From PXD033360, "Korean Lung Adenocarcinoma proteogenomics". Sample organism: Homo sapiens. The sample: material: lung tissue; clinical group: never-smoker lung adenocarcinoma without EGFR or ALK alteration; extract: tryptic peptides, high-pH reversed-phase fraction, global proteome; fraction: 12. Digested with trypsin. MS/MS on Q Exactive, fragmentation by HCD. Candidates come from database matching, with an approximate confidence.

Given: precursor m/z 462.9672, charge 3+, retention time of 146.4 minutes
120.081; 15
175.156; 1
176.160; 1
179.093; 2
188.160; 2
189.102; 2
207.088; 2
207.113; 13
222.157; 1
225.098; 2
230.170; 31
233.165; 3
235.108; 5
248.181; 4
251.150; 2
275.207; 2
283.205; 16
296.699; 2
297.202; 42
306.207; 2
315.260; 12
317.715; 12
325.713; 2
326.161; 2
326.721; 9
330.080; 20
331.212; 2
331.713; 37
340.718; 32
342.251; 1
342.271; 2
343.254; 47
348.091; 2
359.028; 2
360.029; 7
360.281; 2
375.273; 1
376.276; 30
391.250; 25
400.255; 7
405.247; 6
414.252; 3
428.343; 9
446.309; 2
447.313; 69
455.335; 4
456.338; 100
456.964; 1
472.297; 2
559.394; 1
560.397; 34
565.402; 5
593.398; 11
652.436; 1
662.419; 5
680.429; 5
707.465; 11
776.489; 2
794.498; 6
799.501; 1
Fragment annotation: 120.081 = immonium F; 207.088 = int(HS-H2O); 207.113 = int(SF-CO); 225.098 = int(HS); 230.170 = intact tag; 235.108 = int(SF); 251.150 = int(LH); 297.202 = b3²⁺; 315.260 = a1; 331.713 = b4-H2O²⁺; 340.718 = b4²⁺; 343.254 = b1; 376.276 = y1; 405.247 = b5-H2O²⁺; 414.252 = b5²⁺; 428.343 = a2; 447.313 = y2; 456.338 = b2; 456.964 = precursor-H2O³⁺; 560.397 = y3; 565.402 = a3; 593.398 = b3; 652.436 = a4; 662.419 = b4-H2O; 680.429 = b4; 707.465 = y4; 776.489 = y5-H2O; 794.498 = y5
Candidate: [TMT6plex]-LLHSFLAK[TMT6plex] [firm, 99%]
Formula: C61[13C]8H113N13[15N]2O14; Calculated mass: 1385.8801 Da; Error: -0.2 ppm; Matched intensity: 79%; Cleavages seen: 7 of 7; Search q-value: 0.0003; From protein: Acyl-coenzyme A thioesterase 9, mitochondrial (ACOT9, Q9Y305)